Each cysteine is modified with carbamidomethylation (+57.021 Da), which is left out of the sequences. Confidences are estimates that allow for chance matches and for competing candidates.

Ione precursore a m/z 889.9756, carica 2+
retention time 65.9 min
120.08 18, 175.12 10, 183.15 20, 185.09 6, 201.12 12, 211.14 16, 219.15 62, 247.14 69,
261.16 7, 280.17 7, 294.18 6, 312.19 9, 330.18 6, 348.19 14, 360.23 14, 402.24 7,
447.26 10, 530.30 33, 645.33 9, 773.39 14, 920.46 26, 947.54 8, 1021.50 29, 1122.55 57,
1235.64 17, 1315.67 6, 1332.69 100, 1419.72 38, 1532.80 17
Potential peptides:
1. VFLSPLTTFQDQLNR [near certain]
Formula: C81H127N21O24; Explained intensity: 98%; Bond coverage: 12 of 14; Species: Homo sapiens; Observed mass: 1777.937 Da
Labelled peaks:
  120.08 immonium F
  175.12 y1
  183.15 internal PL-CO
  185.09 internal SP
  201.12 internal LS
  211.14 internal PL
  219.15 a2
  247.14 b2
  261.16 internal FL
  294.18 internal PLT-H2O
  312.19 internal PLT
  330.18 internal FLS-H2O
  348.19 internal FLS
  360.23 b3
  402.24 y3
  447.26 b4
  530.30 y4
  645.33 y5
  773.39 y6
  920.46 y7
  1021.50 y8
  1122.55 y9
  1235.64 y10
  1315.67 y11-NH3
  1332.69 y11
  1419.72 y12
  1532.80 y13

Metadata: Sample: Homo sapiens. Fragmentation technique: HCD.